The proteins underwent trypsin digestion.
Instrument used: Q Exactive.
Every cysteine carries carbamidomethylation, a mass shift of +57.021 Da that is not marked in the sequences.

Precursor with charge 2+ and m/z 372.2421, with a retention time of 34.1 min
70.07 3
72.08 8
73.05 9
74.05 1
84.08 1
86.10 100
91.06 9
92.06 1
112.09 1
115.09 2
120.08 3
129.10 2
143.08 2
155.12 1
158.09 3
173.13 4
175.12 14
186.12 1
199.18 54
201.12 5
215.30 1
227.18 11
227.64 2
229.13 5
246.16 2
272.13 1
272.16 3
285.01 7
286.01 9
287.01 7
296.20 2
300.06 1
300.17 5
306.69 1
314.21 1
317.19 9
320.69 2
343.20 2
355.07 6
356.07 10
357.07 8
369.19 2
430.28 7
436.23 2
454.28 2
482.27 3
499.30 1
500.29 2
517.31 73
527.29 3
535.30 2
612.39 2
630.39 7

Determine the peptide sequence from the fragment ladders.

The precursor at m/z 372.2421 with charge 2+ has a neutral mass of 742.470 Da.

We read the y series from the C-terminus, starting from water plus a proton (19.018):
y1 175.12: +156.10 = R
y2 246.16: +71.04 = A
y3 317.19: +71.03 = A
y4 430.28: +113.09 = L/I
y5 517.31: +87.03 = S
y6 630.39: +113.08 = L/I
From the final y ion to the whole peptide (MH+): 113.09 = L/I

The b ions, taken from the N-terminus, build up from a proton (1.007):
b2 227.18: +226.17 = tentatively L/I + L/I
b3 314.21: +87.03 = S

So the match is LLSLAAR, and its mass works out to 742.470 Da. Caveat: nothing in these steps tells L from I.

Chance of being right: 99%
Fragment ions:
86.10 → immonium L/I
112.09 → immonium R-NH3
115.09 → internal AA-CO
143.08 → internal AA
158.09 → y1-NH3+
173.13 → internal LS-CO
175.12 → y1+
199.18 → a2+
201.12 → internal LS
227.18 → b2+
229.13 → y2-NH3+
246.16 → y2+
272.16 → internal SLA
296.20 → b3-H2O+
300.17 → y3-NH3+
306.69 → y6-H2O++
314.21 → b3+
317.19 → y3+
343.20 → internal SLAA
430.28 → y4+
499.30 → y5-H2O+
500.29 → y5-NH3+
517.31 → y5+
612.39 → y6-H2O+
630.39 → y6+